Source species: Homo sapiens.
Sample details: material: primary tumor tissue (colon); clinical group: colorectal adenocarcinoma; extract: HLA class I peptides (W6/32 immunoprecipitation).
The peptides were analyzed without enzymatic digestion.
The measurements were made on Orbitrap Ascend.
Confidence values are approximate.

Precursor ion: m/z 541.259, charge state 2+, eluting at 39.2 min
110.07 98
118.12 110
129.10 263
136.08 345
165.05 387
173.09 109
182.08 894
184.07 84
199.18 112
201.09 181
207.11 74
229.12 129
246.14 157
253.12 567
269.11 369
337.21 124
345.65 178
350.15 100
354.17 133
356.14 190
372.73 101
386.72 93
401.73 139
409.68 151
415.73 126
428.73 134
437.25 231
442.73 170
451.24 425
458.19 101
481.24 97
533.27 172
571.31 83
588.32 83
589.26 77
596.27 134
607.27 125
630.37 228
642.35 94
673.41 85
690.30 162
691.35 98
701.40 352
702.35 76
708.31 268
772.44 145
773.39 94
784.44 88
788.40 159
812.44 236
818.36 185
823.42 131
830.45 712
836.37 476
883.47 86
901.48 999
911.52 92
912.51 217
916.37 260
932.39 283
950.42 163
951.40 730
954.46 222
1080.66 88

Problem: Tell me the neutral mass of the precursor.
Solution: (m/z − 1.00728) × 2 = 1080.503 Da.

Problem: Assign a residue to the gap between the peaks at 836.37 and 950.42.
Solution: For a gap of 114.05, the match is asparagine (N), with residue mass 114.04.

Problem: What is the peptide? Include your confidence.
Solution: MHSPPGTQNI
Match probability: 99%
Alternatives: none

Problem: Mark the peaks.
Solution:
mz,ion
836.37,b8+
269.11,b2+
708.31,b7+
356.14,b3+
818.36,b8-H2O+
345.65,b7-H2O++
950.42,b9+
690.30,b7-H2O+
246.14,y2+
409.68,b8-H2O++
229.12,y2-NH3+
607.27,b6+
110.07,Imm-H
481.24,int. PPGTQ
589.26,b6-H2O+
Looks chimeric with: KMKEIAEAY/2 at m/z 541.78, with y1+ 182.08, y2+ 253.12, b5+ 630.37, b6+ 701.40, y7+ 823.42, b7+ 830.45, b8+ 901.48, y8+ 954.46